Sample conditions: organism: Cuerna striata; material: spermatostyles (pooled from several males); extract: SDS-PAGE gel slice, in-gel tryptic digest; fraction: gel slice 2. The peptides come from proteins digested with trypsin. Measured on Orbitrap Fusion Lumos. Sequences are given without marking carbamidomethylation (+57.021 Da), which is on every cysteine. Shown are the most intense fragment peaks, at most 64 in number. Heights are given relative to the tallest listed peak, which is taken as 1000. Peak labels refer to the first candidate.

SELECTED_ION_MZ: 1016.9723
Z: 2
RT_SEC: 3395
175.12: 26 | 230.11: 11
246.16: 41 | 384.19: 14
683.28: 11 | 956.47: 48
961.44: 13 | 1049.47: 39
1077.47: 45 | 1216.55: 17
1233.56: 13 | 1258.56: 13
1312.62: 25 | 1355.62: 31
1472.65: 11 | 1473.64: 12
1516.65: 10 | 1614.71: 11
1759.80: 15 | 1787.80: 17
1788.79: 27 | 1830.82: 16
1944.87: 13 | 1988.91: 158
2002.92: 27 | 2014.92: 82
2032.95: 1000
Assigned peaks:
ion	m/z
y1	175.12
b3	230.11
y2	246.16
b5-H2O	384.19
y9	956.47
a11	1049.47
b11	1077.47
y12-NH3	1258.56
y13-NH3	1355.62
b15	1472.65
y15-NH3	1614.71
a18	1759.80
b18	1787.80
b18 isotope	1788.79
p	2032.95
Sequence: TGAATVCPPAEPSPNVSEAR with a sodium ion in place of a proton (+21.982 Da) (unlocalised) 40%
Measured neutral mass: 2031.930 Da